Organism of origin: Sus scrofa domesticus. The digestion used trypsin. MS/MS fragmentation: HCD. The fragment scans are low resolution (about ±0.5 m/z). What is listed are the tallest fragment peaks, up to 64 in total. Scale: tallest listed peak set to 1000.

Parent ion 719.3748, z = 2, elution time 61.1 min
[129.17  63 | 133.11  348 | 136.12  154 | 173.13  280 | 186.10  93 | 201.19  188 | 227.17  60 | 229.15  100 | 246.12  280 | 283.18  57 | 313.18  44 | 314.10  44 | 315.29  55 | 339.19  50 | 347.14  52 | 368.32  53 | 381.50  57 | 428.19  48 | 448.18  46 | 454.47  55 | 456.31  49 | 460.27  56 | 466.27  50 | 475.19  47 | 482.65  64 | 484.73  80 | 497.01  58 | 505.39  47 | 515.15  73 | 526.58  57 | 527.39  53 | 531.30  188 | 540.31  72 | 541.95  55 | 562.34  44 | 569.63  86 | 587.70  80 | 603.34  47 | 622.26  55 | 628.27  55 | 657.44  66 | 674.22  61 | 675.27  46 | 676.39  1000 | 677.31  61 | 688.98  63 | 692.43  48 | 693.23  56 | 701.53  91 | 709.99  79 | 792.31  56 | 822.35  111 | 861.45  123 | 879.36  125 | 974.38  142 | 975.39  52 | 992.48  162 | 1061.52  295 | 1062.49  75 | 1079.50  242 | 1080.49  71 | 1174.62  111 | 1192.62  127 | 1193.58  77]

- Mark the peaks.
  133.11 (y1) | 1061.52 (b10-H2O) | 246.12 (y2) | 173.13 (a2) | 1079.50 (b10) | 201.19 (b2) | 992.48 (b9) | 974.38 (b9-H2O) | 1192.62 (b11) | 879.36 (b8) | 861.45 (b8-H2O) | 822.35 (b7) | 1174.62 (b11-H2O) | 229.15 (y2-NH3) | 1193.58 (b11 iso1) | 1080.49 (b10 iso1) | 693.23 (b6) | 368.32 (b4-H2O) | 428.19 (y4-H2O) | 505.39 (a5)

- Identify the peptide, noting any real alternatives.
  SLGKFC[+57.0215]EGLSILN
P(correct): 0.99
Not ruled out: none

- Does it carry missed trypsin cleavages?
  Yes; the enzyme missed 1, after K4.

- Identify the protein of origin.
  Major seminal plasma glycoprotein PSP-I (P35495), residues 90 to 102; it is shared, with other genes numbering 2.

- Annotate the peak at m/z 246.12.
  m/z 246.12: y2, the last 2 residues (LN), charge 1+.